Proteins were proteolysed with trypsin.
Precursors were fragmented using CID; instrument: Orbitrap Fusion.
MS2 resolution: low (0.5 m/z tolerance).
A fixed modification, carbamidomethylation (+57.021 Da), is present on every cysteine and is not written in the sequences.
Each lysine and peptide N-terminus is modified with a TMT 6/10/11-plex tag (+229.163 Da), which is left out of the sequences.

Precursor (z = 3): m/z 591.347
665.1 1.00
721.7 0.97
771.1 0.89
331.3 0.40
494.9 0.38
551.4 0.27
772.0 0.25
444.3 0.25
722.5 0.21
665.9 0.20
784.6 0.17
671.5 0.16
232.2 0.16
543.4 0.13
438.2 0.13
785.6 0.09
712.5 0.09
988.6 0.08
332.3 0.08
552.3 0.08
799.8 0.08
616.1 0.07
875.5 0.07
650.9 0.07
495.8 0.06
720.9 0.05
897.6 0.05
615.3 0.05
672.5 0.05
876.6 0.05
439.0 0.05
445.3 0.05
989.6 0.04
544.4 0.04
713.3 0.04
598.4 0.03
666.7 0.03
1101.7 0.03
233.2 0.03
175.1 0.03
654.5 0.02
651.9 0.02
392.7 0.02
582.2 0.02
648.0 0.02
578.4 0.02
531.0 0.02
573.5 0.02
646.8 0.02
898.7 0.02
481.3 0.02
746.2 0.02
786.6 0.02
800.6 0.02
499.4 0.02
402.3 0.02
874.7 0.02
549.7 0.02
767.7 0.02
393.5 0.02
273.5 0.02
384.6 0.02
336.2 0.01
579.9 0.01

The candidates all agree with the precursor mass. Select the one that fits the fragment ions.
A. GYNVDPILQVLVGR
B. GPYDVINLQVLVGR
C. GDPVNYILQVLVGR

C fits best.

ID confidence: 99%
Identified fragments:
- 175.1: y1
- 232.2: y2
- 331.3: y3
- 392.7: y7 2+
- 402.3: b2
- 444.3: y4
- 445.3: y4 M+1
- 494.9: b7 2+
- 543.4: y5
- 544.4: y5 M+1
- 551.4: b8 2+
- 598.4: b4
- 654.5: y6-NH3
- 665.1: b10 2+
- 671.5: y6
- 672.5: y6 M+1
- 712.5: b5
- 713.3: b5 M+1
- 721.7: b11 2+
- 771.1: b12 2+
- 784.6: y7
- 785.6: y7 M+1
- 799.8: b13 2+
- 875.5: b6
- 876.6: b6 M+1
- 897.6: y8
- 898.7: y8 M+1
- 988.6: b7
- 989.6: b7 M+1
- 1101.7: b8